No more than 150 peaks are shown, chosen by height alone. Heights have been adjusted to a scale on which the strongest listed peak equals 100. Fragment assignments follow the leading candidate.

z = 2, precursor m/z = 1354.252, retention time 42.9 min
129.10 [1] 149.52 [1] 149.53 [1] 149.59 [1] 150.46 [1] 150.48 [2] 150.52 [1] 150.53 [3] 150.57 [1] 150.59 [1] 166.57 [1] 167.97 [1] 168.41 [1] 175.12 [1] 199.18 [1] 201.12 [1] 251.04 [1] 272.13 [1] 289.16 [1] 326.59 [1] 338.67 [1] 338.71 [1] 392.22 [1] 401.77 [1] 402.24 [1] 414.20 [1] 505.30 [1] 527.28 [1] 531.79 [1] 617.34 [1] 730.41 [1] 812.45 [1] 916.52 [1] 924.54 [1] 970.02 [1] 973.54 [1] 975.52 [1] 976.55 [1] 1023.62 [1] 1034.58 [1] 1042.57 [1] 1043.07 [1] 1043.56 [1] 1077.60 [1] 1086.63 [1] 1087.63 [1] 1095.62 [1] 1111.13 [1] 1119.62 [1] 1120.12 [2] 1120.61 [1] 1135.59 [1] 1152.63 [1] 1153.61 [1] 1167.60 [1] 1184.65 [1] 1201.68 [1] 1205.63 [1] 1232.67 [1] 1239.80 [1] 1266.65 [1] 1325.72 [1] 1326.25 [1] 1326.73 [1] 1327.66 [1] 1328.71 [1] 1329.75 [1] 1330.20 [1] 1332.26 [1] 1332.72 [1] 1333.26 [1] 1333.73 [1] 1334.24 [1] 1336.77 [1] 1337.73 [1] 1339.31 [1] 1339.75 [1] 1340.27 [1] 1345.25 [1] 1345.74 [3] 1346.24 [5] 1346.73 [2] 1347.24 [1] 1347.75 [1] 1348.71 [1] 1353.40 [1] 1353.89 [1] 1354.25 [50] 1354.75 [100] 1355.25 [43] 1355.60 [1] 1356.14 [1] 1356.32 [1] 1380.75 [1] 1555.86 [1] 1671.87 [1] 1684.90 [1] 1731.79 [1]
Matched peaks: y1 = 175.12 | y2 = 289.16 | y3 = 402.24 | y5 = 617.34 | y6 = 730.41 | y8 = 916.52 | y9 = 973.54 | y10 = 1086.63 | y12 = 1328.71 | y14 = 1555.86 | y15 = 1684.90 | y18 2+ = 1034.58 | y20 2+ = 1119.62 | b5 = 527.28 | b10 = 1152.63 | b21 2+ = 1153.61 | y2-NH3 = 272.13 | y20-NH3 2+ = 1111.13 | y22-NH3 2+ = 1232.67 | b10-NH3 = 1135.59 | a2 = 199.18 | prec-H2O 2+ = 1345.25 | prec-NH3 2+ = 1345.74 | prec 2+ = 1354.25 | y10 M+1 = 1087.63 | y20 2+ M+1 = 1120.12 | y20 2+ M+2 = 1120.61 | prec-NH3 2+ M+1 = 1346.24 | prec-NH3 2+ M+2 = 1346.73 | prec-NH3 2+ M+3 = 1347.24 | prec 2+ M+1 = 1354.75 | prec 2+ M+2 = 1355.25
Sequence: LINEGILNRENIQNLGSVLSQINR [0.75] or LINEGILNRENLQNLGSVLSQINR [0.20]
Leucine and isoleucine cannot be told apart here.

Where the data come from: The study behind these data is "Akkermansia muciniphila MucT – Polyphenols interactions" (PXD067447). Organism of origin: Akkermansia muciniphila ATCC BAA-835. Experimental condition: strain: MucT (ATCC BAA-835); material: cells; medium: basal medium; treatment: vehicle control; time: 12 h. Proteolysis was carried out with trypsin. Recorded with HCD fragmentation (instrument: Orbitrap Exploris 480).